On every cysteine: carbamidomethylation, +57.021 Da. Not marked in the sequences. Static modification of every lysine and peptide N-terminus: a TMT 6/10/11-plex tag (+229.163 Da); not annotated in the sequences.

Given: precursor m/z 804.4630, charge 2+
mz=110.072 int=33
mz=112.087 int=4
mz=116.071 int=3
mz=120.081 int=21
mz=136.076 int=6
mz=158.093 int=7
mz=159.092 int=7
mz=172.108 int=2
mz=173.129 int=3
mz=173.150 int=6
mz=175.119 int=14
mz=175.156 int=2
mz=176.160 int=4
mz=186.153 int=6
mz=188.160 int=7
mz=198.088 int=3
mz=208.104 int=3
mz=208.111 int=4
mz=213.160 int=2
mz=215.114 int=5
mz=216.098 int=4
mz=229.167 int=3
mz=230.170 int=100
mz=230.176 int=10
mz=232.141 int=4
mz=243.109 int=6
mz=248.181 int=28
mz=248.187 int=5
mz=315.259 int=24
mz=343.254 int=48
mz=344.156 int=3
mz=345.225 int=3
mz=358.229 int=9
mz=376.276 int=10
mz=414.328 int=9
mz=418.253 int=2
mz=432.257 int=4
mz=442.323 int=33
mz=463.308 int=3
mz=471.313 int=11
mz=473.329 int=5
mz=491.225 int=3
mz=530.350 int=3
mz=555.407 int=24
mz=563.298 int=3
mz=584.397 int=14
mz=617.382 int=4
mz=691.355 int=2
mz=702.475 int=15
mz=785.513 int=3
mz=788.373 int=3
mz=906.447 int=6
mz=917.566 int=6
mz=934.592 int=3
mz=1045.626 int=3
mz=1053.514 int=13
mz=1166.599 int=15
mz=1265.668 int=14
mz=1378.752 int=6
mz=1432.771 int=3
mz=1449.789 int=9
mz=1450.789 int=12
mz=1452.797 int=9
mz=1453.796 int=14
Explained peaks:
mz,ion
175.119,y1+
232.141,y2+
345.225,y3+
432.257,y4+
563.298,y5+
691.355,y6+
906.447,y8+
1053.514,y9+
1166.599,y10+
1265.668,y11+
343.254,b1+
442.323,b2+
555.407,b3+
702.475,b4+
917.566,b6+
1045.626,b7+
158.093,y1-NH3+
215.114,y2-NH3+
788.373,y7-NH3+
785.513,b5-H2O+
315.259,a1+
414.328,a2+
198.088,TN-H2O internal
213.160,VI internal
216.098,TN internal
243.109,NQ internal
344.156,TNQ internal
491.225,FTNQ internal
112.087,imm R-NH3
120.081,imm F
230.170,tag ion
Call: LVIFTNQMSIGR, probability 99%
Chemical formula: C69[13C]4H123N18[15N]O19S
Explained intensity: 62%
Cleavages seen: 10 of 11
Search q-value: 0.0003
Protein: Bifunctional polynucleotide phosphatase/kinase (PNKP, Q96T60)
Taxon: Homo sapiens

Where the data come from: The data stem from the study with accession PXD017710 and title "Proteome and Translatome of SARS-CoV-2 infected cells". The sample was obtained from Homo sapiens. Conditions of this sample: run type: fraction series; material: cells; fraction: 8. The proteins had been digested by trypsin. Mass spectrometer Q Exactive HF, fragmentation HCD.